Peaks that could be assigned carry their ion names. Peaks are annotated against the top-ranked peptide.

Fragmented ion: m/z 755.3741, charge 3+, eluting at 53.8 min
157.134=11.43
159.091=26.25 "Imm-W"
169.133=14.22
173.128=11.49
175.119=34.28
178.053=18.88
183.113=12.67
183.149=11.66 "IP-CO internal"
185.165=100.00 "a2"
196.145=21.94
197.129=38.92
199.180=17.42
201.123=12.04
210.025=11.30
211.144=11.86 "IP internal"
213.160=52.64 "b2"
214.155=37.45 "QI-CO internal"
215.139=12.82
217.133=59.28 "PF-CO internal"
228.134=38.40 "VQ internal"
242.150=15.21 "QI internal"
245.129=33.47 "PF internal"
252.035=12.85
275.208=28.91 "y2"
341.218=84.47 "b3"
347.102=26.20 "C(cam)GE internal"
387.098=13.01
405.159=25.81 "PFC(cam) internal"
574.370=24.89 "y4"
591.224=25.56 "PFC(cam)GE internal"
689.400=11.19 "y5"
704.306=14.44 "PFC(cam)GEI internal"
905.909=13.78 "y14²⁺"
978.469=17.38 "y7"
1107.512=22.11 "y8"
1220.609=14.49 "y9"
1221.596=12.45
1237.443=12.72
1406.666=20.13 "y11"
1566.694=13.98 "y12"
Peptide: IVQIPFC(cam)GEIEC(cam)EDWIKK, 99%
Chemical formula: C102H158N24O30S2; Error: -0.5 ppm; Matched intensity: 73%; Backbone bonds with an ion: 11 of 17; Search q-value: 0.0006; Stretches of unproven order: I1-V2, P5-F6, G8-E9, C12-E13, W15-I16

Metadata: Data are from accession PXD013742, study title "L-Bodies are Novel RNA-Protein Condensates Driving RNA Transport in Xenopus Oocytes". Material from Xenopus laevis was analysed. Proteins were cut into peptides with trypsin. The data come from Q Exactive.